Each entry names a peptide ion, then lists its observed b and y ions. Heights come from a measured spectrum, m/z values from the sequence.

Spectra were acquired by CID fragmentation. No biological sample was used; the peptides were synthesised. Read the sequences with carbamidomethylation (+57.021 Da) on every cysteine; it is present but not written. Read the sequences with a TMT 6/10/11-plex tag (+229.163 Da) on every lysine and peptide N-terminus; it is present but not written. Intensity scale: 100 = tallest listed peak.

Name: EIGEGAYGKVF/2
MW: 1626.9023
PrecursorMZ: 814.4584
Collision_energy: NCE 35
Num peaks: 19
359.2128 27 b1
472.2969 16 b2
529.3184 8 b3
578.8137 2 y9(2+)
622.4125 6 y3
658.3609 33 b4
679.4340 19 y4
682.3847 100 b9(2+)
715.3824 10 b5
731.9189 91 b10(2+)
786.4195 21 b6
842.4974 19 y5
913.5345 9 y6
949.4828 13 b7
970.5559 37 y7
1006.5043 5 b8
1099.5985 7 y8
1156.6200 33 y9
1269.7041 26 y10

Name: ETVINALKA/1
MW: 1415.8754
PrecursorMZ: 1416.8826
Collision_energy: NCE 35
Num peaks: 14
447.3128 5 y2
460.2605 3 b2
559.3289 8 b3
560.3969 6 y3
631.4340 6 y4
672.4130 11 b4
745.4769 13 y5
786.4559 18 b5
857.4930 29 b6
858.5610 11 y6
957.6295 4 y7
970.5771 30 b7
1058.6771 15 y8
1327.8350 100 b8

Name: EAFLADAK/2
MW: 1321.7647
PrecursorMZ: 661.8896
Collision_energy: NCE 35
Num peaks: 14
359.2128 17 b1
376.2757 7 y1
430.2499 15 b2
447.3128 100 y2
562.3398 12 y3
577.3184 23 b3
633.3769 24 y4
690.4024 15 b4
746.4610 15 y5
761.4395 11 b5
876.4664 78 b6
893.5294 13 y6
947.5035 5 b7
964.5665 15 y7

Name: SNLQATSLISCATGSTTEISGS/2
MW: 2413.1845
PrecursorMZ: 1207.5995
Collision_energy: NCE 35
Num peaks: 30
431.2452 1 b2
544.3292 4 b3
593.2777 2 y6
672.3878 7 b4
694.3254 5 y7
743.4249 7 b5
781.3574 5 y8
838.3788 9 y9
844.4726 13 b6
931.5046 9 b7
939.4266 10 y10
1010.4637 11 y11
1044.5887 25 b8
1157.6727 100 b9
1170.4943 12 y12
1244.7048 13 b10
1257.5264 58 y13
1370.6104 14 y14
1404.7355 12 b11
1475.7726 13 b12
1483.6945 5 y15
1570.7264 5 y16
1576.8202 16 b13
1633.8417 6 b14
1671.7742 4 y17
1720.8737 7 b15
1742.8113 4 y18
1821.9214 2 b16
1870.8699 1 y19
1922.9691 1 b17

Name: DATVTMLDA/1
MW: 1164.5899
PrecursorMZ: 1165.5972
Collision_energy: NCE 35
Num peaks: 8
345.1971 3 b1
416.2343 4 b2
517.2819 10 b3
616.3503 20 b4
717.3980 27 b5
848.4385 35 b6
961.5226 49 b7
1076.5496 100 b8

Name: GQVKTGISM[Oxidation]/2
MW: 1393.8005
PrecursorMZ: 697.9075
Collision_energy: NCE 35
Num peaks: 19
253.0853 3 y2
287.1917 3 b1
415.2502 8 b2
423.1908 3 y4
436.2919 11 b4(2+)
486.8158 21 b5(2+)
514.3187 10 b3
515.3265 24 b6(2+)
524.2385 4 y5
571.8685 100 b7(2+)
615.3845 94 b8(2+)
871.5765 9 b4
881.4964 7 y6
972.6243 4 b5
980.5648 5 y7
1029.6458 2 b6
1108.6234 2 y8
1142.7297 6 b7
1229.7618 2 b8

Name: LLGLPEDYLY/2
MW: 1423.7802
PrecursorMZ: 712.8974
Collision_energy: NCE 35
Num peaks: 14
295.1652 24 y2
343.2543 6 b1
456.3383 12 b2
458.2286 12 y3
513.3598 12 b3
573.2555 6 y4
626.4438 88 b4
702.2981 6 y5
799.3509 65 y6
852.5392 6 b6
967.5662 41 b7
969.4564 12 y8
1130.6295 100 b8
1243.7135 12 b9

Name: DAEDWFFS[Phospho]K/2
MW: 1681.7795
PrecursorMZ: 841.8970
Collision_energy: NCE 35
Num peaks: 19
345.1971 12 b1
376.2757 56 y1
416.2343 9 b2
419.2091 4 y4(2+)
512.2488 4 y5(2+)
543.2741 9 y2
545.2769 15 b3
569.7622 10 y6(2+)
634.2835 14 y7(2+)
660.3038 100 b4
669.8021 14 y8(2+)
690.3425 12 y3
846.3831 6 b5
993.4515 12 b6
1023.4902 36 y5
1138.5172 12 y6
1140.5199 19 b7
1307.5183 9 b8
1338.5969 13 y8

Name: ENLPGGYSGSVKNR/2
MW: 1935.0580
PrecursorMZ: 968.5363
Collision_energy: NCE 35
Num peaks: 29
359.2128 16 b1
473.2557 51 b2
586.3398 52 b3
646.4198 5 y3
675.8700 24 y11(2+)
683.3926 3 b4
732.4120 5 y12(2+)
740.4140 4 b5
745.4882 3 y4
789.4335 8 y13(2+)
797.4355 7 b6
824.4590 5 b12(2+)
832.5202 2 y5
881.4804 19 b13(2+)
889.5417 17 y6
960.4988 18 b7
976.5737 7 y7
1047.5309 4 b8
1104.5522 2 b9
1139.6371 5 y8
1191.5844 2 b10
1196.6584 7 y9
1253.6799 9 y10
1290.6527 8 b11
1350.7328 100 y11
1463.8168 6 y12
1577.8597 8 y13
1647.9106 1 b12
1761.9536 7 b13

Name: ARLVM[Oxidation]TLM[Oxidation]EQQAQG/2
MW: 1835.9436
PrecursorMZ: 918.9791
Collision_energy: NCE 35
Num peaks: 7
669.4609 17 b4
717.8859 17 b10(2+)
781.9152 58 b11(2+)
816.4963 8 b5
817.4338 92 b12(2+)
881.4631 100 b13(2+)
1030.6281 17 b7